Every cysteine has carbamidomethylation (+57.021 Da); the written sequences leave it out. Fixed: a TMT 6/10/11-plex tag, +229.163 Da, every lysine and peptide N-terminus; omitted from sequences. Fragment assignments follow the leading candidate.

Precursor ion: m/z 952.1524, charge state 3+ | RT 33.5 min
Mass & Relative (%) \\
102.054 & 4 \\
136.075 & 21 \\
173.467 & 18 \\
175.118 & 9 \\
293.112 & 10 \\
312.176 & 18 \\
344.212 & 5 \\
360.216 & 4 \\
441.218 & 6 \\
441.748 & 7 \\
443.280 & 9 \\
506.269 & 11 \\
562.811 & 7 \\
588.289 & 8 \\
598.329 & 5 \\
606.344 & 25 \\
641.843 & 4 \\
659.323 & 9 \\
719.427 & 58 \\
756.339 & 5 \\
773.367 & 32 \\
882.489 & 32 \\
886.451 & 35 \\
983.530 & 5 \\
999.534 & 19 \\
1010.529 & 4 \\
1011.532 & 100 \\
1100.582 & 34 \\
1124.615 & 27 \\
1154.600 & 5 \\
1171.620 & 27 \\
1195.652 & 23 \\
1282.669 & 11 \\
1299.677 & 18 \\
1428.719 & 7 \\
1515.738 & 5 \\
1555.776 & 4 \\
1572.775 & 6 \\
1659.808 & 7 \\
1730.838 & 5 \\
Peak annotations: 102.054 (imm. E); 136.075 (imm. Y); 175.118 (y1); 293.112 (int. YE); 312.176 (y2); 344.212 (b1); 441.218 (y3); 443.280 (b2); 588.289 (y4); 606.344 (b3); 659.323 (y5); 719.427 (b4); 756.339 (y6-NH3); 773.367 (y6); 882.489 (b5); 886.451 (y7); 983.530 (a6); 999.534 (y8); 1011.532 (b6); 1100.582 (y9); 1124.615 (b7); 1154.600 (y10-NH3); 1171.620 (y10); 1195.652 (b8); 1299.677 (y11); 1428.719 (y12); 1515.738 (y13); 1555.776 (b12); 1572.775 (y14); 1659.808 (y15); 1730.838 (y16)
Matches: {"NVYLYEIASGSEQATLINAFEHR": 0.99}
Modified residues: only the fixed ones
Explained intensity: 89%
Bond coverage: 22 of 22

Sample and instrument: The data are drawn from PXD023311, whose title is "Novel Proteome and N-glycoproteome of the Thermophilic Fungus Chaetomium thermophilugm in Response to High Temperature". Organism: Thermochaetoides thermophila. Conditions of this sample: strain: CGMCC 3.17990; material: mycelium; medium: CCM medium; time: 3 days growth; temperature: 30, 50 and 55 °C mixed in one TMT set; fraction: 6. Proteins were subjected to digestion with trypsin. MS2 spectra: HCD, acquired on Q Exactive Plus.